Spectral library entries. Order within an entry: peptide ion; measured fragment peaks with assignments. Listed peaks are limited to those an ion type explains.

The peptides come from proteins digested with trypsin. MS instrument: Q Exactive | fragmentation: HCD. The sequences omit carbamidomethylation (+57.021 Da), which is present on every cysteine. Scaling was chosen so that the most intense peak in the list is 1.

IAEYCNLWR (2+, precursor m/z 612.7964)
86.097 / 1.00 "immonium L/I"
102.056 / 0.10 "immonium E"
133.043 / 0.04 "immonium C(cam)"
136.076 / 0.18 "immonium Y"
157.134 / 0.17 "a2"
159.092 / 0.09 "immonium W"
175.119 / 0.21 "y1"
185.129 / 0.14 "b2"
228.134 / 0.04 "int NL"
361.200 / 0.04 "y2"
588.326 / 0.06 "y4"
748.358 / 0.09 "y5"
911.421 / 0.09 "y6"
1040.463 / 0.08 "y7"
1111.503 / 0.08 "y8"
P(correct): 0.99